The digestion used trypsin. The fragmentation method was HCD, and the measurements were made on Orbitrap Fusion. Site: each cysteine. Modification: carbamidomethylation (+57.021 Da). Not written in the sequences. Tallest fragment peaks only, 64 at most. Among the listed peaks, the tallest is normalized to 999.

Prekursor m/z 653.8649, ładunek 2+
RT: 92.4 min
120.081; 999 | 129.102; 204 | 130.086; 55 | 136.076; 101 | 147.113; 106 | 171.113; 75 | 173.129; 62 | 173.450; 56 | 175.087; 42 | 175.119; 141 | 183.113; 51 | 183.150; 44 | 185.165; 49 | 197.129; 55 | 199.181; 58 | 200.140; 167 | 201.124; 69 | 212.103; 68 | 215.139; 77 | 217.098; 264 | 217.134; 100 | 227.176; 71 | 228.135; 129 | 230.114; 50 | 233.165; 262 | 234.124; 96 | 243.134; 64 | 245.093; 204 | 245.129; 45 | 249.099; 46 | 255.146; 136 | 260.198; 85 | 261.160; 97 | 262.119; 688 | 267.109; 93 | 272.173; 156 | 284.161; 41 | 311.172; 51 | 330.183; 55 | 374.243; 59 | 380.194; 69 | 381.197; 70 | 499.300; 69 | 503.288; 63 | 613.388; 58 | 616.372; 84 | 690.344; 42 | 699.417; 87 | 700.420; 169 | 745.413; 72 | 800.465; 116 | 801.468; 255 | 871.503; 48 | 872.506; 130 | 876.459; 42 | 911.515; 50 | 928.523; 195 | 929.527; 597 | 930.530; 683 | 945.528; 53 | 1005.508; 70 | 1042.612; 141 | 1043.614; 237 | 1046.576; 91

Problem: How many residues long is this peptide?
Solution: 11 amino acid residues.

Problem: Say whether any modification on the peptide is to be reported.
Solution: No, there is none to report.

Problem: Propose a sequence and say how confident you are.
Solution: LFTSLEIENIK [99%]

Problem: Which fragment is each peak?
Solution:
120.081  F immonium
129.102  y1-H2O
130.086  y1-NH3
147.113  y1
233.165  a2
260.198  y2
261.160  b2
374.243  y3
503.288  y4
616.372  y5
745.413  y6
945.528  y8
1046.576  y9

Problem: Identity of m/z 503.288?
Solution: The ion at m/z 503.288 is y4, corresponding to the last 4 residues (ENIK), charge 1+.

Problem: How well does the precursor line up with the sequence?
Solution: Theoretical m/z 653.8663; mass error -2.1 ppm.

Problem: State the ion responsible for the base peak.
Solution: The ion at m/z 120.081 is F immonium, corresponding to the immonium ion of phenylalanine.

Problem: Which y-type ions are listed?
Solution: y1, y2, y3, y4, y5, y6, y8 and y9.